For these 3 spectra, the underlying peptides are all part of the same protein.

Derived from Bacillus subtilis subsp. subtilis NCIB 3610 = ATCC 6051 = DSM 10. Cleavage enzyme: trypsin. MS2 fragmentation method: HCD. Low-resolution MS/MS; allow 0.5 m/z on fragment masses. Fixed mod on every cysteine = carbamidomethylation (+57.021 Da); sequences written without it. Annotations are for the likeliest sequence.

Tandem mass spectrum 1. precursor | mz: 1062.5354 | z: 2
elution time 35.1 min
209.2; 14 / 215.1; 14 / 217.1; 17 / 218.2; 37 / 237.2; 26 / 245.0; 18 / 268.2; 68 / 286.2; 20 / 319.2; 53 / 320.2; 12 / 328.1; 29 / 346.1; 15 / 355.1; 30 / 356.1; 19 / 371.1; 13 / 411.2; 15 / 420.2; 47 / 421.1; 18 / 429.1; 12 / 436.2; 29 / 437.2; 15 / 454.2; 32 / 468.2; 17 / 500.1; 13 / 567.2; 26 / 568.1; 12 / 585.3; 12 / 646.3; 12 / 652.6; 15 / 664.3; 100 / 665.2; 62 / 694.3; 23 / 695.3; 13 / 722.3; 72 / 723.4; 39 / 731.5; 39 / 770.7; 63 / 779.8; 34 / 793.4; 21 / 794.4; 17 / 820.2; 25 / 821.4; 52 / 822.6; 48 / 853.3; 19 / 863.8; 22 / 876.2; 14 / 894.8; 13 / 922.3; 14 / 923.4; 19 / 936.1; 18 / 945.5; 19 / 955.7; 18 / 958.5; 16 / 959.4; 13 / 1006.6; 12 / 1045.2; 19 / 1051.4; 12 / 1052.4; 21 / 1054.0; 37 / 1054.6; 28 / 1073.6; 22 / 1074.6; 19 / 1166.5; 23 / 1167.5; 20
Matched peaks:
218.2 y2+
319.2 y3+
420.2 y4+
567.2 y5+
664.3 y6+
922.3 y8+
1051.4 y9+
1166.5 y10+
215.1 b2+
286.2 b3+
585.3 b6+
722.3 b7+
821.4 b8+
958.5 b9+
1073.6 b10+
646.3 y6-H2O+
268.2 b3-H2O+
468.2 b5-H2O+
371.1 a4+
694.3 a7+
793.4 y7+ or a8+
421.1 y4+ isotope
568.1 y5+ isotope
723.4 b7+ isotope
1074.6 b10+ isotope
1167.5 y10+ isotope
Candidate peptides: {"ITALSVHVHDEEEPFTTAK": 0.99}

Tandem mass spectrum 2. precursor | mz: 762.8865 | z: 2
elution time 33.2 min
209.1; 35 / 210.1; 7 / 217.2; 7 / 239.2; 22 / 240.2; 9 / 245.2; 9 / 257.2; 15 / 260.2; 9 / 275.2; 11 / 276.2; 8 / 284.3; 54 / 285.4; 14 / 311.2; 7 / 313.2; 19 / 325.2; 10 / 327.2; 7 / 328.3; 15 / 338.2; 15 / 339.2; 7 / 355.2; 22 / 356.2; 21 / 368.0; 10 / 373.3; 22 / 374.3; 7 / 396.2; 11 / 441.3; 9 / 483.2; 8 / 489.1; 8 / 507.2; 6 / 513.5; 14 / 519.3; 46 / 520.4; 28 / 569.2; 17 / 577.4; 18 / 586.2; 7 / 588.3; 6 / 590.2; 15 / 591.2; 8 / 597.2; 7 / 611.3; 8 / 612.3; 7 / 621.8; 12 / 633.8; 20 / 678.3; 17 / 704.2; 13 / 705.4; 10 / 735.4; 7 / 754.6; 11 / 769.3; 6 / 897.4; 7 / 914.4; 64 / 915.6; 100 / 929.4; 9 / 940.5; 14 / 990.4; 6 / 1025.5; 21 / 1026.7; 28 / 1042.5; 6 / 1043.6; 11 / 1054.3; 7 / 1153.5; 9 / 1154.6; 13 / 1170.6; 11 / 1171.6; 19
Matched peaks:
260.2 y2+
678.3 y5+
396.2 y6++
209.1 b2+
597.2 b5+
338.2 b3-H2O+
328.3 a3+
441.3 a4+
569.2 a5+
Candidate peptides: {"HAFLQHIECEIK": 0.99}

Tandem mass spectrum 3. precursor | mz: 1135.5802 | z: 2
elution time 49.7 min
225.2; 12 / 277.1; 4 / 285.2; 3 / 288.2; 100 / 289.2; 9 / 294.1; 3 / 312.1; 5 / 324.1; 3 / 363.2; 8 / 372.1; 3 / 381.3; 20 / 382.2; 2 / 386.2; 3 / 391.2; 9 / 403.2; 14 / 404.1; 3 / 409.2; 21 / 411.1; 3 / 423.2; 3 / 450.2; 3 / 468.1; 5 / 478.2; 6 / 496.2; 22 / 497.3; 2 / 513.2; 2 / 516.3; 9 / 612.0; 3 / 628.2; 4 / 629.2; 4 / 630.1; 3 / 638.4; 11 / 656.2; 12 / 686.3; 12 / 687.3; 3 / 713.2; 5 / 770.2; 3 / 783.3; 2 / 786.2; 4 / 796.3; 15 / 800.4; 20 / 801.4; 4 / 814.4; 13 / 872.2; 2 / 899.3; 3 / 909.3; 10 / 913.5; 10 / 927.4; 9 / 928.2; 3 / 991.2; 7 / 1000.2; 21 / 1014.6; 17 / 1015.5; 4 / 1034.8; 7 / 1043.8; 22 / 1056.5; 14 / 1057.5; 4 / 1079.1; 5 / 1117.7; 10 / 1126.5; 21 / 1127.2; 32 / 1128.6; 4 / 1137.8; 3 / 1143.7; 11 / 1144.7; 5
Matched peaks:
288.2 y2+
403.2 y3+
516.3 y4+
686.3 y6+
800.4 y7+
913.5 y8+
1014.6 y9+
1143.7 y10+
1000.2 y18++
1043.8 y19++
1079.1 y20++
409.2 b4+
496.2 b5+
656.2 b6+
713.2 b7+
814.4 b8+
927.4 b9+
1056.5 b10+
386.2 y3-NH3+
783.3 y7-NH3+
391.2 b4-H2O+
478.2 b5-H2O+
796.3 b8-H2O+
909.3 b9-H2O+
381.3 a4+
468.1 a5+
628.2 a6+
786.2 a8+
899.3 a9+
404.1 y3+ isotope
497.3 b5+ isotope
687.3 y6+ isotope
801.4 y7+ isotope
928.2 b9+ isotope
1015.5 y9+ isotope
1057.5 b10+ isotope
1144.7 y10+ isotope
Candidate peptides: {"LASHSCGTIEAETINGLIDLR": 0.99}

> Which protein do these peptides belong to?
Uncharacterized protein YvlB (yvlB, O34628).

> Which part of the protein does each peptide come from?
ITALSVHVHDEEEPFTTAK (40-58), HAFLQHIECEIK (148-159), LASHSCGTIEAETINGLIDLR (237-257).

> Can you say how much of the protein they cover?
The sequence coverage is 52 of 365 residues, equal to 14%.